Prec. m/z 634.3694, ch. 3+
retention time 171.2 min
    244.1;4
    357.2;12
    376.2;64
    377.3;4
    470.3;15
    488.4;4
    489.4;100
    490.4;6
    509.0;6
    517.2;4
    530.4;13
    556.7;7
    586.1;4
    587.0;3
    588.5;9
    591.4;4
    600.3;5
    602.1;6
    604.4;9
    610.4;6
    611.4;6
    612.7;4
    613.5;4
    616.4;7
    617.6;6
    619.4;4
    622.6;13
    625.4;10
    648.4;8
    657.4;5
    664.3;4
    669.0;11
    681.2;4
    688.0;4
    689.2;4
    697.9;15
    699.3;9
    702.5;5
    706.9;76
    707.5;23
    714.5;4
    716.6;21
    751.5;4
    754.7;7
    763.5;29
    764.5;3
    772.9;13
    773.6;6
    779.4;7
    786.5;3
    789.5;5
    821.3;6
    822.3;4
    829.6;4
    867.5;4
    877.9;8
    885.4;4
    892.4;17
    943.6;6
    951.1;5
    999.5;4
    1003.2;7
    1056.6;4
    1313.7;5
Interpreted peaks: 244.1 is b2; 357.2 is b3; 376.2 is y1; 377.3 is y1 isotope; 470.3 is b4; 489.4 is y2; 490.4 is y2 isotope; 588.5 is y3; 648.4 is b13-H2O 2+; 657.4 is b13 2+; 688.0 is y11 2+; 697.9 is b14-H2O 2+; 699.3 is b7; 702.5 is y4; 706.9 is b14 2+; 716.6 is y12 2+; 763.5 is b15 2+; 772.9 is y13 2+; 786.5 is b8; 789.5 is y5; 829.6 is y14 2+; 867.5 is b9-H2O; 885.4 is b9; 999.5 is b10; 1313.7 is b13
Call: NELLGTASVNLSNVLK[TMT6plex]
How sure: 0.99
Modified residues: a TMT 6/10/11-plex tag on K16 | Chemical formula: C80[13C]4H146N21[15N]O27 | Intensity explained: 63% | Protein: NEDD4-like E3 ubiquitin-protein ligase WWP2 (WWP2, O00308) | Residues: 93-108 | Species: Homo sapiens

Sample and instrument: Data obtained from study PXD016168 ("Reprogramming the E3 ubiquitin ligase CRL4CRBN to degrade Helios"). This sample is of Homo sapiens origin. Recorded for this sample: run type: fraction series; strain: Jurkat; material: cells; health: T-cell acute lymphoblastic leukemia cell line; time: 4 hours; tmt channels: vehicle (DMSO) x3, ALV1 1 µM, ALV2 1 µM; fraction: 7. Digestion of the proteins employed trypsin. The spectra come from Orbitrap Fusion Lumos, and fragmentation was by CID. MS2 resolution: low (0.5 m/z tolerance).